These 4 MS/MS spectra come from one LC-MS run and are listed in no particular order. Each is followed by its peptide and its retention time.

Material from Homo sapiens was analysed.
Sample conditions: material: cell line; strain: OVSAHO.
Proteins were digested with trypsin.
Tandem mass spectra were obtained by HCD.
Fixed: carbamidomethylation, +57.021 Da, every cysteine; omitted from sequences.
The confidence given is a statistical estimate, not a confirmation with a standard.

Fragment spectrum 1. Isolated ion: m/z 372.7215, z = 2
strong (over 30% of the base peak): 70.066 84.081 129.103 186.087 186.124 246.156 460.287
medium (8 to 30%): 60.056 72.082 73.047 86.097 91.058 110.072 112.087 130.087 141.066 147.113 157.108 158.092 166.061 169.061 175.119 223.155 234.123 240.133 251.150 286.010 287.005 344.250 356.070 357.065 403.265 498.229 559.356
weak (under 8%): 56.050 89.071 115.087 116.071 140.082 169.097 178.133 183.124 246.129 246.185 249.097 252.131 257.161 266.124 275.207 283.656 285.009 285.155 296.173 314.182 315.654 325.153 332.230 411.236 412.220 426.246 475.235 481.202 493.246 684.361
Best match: ANVGAGKK 0.99
Peaks accounted for:
- 186.087: b2
- 129.103: y1-H2O
- 84.081: imm K-NH3
- 460.287: y5
- 72.082: imm V
- 169.061: b2-NH3
- 147.113: y1
- 158.092: a2
- 559.356: y6
- 130.087: y1-NH3
- 403.265: y4
- 257.161: a3
- 332.230: y3
- 275.207: y2
- 314.182: int(GAGK)
- 285.155: b3
- 325.153: b4-NH3
tR = 10.3 min

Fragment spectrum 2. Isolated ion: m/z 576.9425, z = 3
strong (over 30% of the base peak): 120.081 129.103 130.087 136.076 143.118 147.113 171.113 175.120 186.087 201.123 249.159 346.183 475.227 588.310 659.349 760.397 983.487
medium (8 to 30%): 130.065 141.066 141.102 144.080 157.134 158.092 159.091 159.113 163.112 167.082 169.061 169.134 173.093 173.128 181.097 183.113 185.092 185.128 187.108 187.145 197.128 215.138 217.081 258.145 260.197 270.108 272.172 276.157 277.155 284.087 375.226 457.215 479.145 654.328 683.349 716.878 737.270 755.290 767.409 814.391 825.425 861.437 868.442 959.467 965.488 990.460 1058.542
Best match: YLTM(ox)DDLTTALEGNR 0.99
Peaks accounted for:
- 136.076: imm Y
- 475.227: y4
- 588.310: y5
- 346.183: y3
- 249.159: a2
- 659.349: y6
- 175.120: y1
- 760.397: y7
- 755.290: b6
- 479.145: int(TM(ox)DD)
- 277.155: b2
- 158.092: y1-NH3
- 457.215: y4-H2O
- 861.437: y8
tR = 140.9 min

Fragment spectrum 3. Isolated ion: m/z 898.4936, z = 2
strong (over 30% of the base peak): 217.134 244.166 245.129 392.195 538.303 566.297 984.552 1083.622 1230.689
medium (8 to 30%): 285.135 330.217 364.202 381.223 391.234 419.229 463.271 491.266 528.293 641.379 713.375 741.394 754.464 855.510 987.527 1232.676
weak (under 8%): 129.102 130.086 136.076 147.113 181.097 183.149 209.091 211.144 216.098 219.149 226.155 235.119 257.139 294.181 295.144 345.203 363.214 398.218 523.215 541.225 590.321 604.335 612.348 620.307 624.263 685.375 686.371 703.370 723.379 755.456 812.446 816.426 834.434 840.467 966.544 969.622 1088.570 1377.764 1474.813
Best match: (pyro)-QPIPFFVETLIFHPK 0.99
Peaks accounted for:
- 217.134: int(PF-CO)
- 245.129: int(PF)
- 538.303: a5
- 984.552: y8
- 244.166: y2
- 1230.689: y10
- 1083.622: y9
- 566.297: b5
- 392.195: int(PFF)
- 381.223: y3
- 855.510: y7
- 419.229: b4
- 528.293: y4
- 391.234: a4
- 364.202: y3-NH3
- 641.379: y5
- 491.266: int(PFFV)
- 754.464: y6
- 285.135: int(FH)
- 235.119: int(HP)
- 620.307: int(PFFVE)
- 147.113: y1
- 129.102: y1-H2O
- 363.214: y3-H2O
- 209.091: b2
- 1377.764: y11
- 1474.813: y12
- 966.544: y8-H2O
- 226.155: y2-H2O
- 294.181: a3
- 398.218: int(IFH)
- 211.144: int(PI)
- 183.149: int(PI-CO)
- 181.097: a2
- 295.144: int(FF)
- 816.426: b14-H2O(2+)
- 257.139: int(FH-CO)
- 130.086: y1-NH3
tR = 249.1 min

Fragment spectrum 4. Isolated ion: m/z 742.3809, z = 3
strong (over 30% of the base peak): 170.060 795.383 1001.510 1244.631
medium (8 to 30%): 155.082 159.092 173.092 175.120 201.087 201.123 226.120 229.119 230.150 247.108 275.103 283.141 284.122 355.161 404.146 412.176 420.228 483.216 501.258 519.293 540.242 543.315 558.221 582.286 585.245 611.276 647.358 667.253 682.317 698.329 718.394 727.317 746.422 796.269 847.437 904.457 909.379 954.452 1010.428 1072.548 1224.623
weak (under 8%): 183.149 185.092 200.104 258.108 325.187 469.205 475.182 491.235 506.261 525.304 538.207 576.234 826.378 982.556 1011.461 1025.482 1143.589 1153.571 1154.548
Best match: AETKLPGQEGAAAPGEAGAVCLK 0.99
Peaks accounted for:
- 1001.510: y10
- 201.087: b2
- 904.457: y9
- 647.358: y6
- 718.394: y7
- 284.122: b3-H2O
- 420.228: y3
- 173.092: a2
- 543.315: b5
- 283.141: int(PGQ)
- 1072.548: y11
- 501.258: y10(2+)
- 1224.623: b13
- 355.161: int(APGE)
- 519.293: y4
- 847.437: y8
- 226.120: int(APG)
- 540.242: int(PGQEGA)
- 200.104: int(GAA)
- 1143.589: y12
- 258.108: int(EGA)
- 506.261: b10(2+)
- 469.205: int(PGQEG)
- 525.304: b5-H2O
tR = 93.8 min